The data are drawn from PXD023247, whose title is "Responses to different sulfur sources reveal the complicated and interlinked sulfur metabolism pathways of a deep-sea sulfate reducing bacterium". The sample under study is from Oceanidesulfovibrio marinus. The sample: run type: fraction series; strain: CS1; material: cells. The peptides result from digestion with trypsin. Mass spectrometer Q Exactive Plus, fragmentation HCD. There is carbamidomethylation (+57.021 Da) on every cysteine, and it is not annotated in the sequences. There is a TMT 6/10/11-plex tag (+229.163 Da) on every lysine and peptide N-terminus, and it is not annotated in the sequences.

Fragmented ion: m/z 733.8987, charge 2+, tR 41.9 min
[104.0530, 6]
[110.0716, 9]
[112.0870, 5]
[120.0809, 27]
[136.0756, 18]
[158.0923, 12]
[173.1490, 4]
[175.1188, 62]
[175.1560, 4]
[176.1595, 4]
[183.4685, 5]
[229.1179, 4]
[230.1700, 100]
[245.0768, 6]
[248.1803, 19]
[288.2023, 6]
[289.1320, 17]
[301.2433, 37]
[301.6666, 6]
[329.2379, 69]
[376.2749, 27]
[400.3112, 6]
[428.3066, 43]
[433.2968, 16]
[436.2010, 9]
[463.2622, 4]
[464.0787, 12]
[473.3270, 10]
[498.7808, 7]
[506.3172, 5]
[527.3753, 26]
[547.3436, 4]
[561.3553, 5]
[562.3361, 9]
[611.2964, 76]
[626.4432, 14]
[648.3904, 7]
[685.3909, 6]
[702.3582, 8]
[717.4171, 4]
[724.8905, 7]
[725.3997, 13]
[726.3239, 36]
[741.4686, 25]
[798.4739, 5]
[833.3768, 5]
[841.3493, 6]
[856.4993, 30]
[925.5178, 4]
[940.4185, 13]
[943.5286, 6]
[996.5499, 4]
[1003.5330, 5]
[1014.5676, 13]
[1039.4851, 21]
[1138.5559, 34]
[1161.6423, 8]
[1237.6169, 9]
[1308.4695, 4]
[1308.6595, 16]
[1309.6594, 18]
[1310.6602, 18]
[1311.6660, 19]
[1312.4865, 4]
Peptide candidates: {"VVVVDDSAFMR": "confident"}
Mods: only the fixed ones; Theoretical neutral mass: 1465.7802 Da; Error: +1.8 ppm; Cleavages seen: 10 of 10; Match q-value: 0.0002; Protein: Protein-glutamate methylesterase/protein-glutamine glutaminase (cheB, A0A6P1ZIT9); Residues: 10-20; Measured neutral mass: 1465.783 Da; Stretches of unproven order: none
Peak labels:
  175.1188 y1
  611.2964 y5
  726.3239 y6
  841.3493 y7
  940.4185 y8
  1039.4851 y9
  1138.5559 y10
  329.2379 b1
  428.3066 b2
  527.3753 b3
  626.4432 b4
  741.4686 b5
  856.4993 b6
  943.5286 b7
  1014.5676 b8
  1161.6423 b9
  158.0923 y1-NH3
  289.1320 y2-NH3
  436.2010 y3-NH3
  925.5178 b7-H2O
  996.5499 b8-H2O
  301.2433 a1
  400.3112 a2
  724.8905 precursor-H2O²⁺
  104.0530 imm M
  112.0870 imm R-NH3
  120.0809 imm F
  230.1700 cleaved tag